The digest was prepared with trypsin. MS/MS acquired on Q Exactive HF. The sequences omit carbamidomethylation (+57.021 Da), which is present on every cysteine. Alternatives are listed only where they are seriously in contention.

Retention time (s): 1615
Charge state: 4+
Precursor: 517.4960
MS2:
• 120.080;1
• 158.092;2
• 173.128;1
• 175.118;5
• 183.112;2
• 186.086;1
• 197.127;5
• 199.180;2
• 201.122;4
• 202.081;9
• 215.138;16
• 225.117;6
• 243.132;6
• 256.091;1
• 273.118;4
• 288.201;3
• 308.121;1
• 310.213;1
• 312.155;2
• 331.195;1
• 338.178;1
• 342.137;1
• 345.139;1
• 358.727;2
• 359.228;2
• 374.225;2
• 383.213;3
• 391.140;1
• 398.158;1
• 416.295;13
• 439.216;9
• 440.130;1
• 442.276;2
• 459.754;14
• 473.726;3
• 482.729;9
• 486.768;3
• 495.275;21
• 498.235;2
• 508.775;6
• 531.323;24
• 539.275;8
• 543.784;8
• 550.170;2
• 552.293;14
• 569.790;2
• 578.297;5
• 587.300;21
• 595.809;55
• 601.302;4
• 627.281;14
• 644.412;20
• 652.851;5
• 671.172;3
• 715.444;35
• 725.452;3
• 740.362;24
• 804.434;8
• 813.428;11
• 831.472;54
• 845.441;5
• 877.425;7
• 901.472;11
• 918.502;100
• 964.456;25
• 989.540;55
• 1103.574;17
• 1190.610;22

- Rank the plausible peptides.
  EVTCCQVIISHIEDAHR
Match confidence: 99%

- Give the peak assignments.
  y1-NH3 158.092
y1 175.118
a2 201.122
b3-H2O 312.155
int. ISH 338.178
y3 383.213
y7(2+) 439.216
y8-H2O(2+) 473.726
y8(2+) 482.729
y4 498.235
y9(2+) 539.275
int. TCCQ 550.170
y10-NH3(2+) 587.300
y10(2+) 595.809
y5 627.281
y6 740.362
y7 877.425
y8 964.456
y10 1190.610

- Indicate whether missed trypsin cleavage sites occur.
  No site was missed.